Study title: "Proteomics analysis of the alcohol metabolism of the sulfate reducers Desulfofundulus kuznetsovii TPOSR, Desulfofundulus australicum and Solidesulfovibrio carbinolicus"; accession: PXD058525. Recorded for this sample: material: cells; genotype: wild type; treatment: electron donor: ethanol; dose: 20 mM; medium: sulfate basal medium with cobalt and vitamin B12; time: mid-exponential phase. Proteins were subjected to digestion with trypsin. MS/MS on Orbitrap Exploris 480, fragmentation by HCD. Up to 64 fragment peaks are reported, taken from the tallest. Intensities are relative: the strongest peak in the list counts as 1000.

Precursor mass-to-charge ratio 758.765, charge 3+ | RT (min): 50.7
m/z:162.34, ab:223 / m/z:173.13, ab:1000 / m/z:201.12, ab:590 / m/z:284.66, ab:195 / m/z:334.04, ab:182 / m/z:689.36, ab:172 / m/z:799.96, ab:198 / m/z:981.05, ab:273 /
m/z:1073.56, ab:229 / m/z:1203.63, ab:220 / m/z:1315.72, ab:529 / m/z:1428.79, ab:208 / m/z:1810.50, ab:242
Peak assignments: 1073.56 = y10+, 1315.72 = y12+, 1428.79 = y13+, 799.96 = y15++, 981.05 = y19++, 201.12 = b2+, 173.13 = a2+
Peptide call: SIIGFGTAVILEDEAEKLAGLK (90%)
Molecular formula: C103H172N24O33; Calculated mass: 2273.2519 Da; Bond coverage: 6 of 21; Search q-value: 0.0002; Measured neutral mass: 2273.273 Da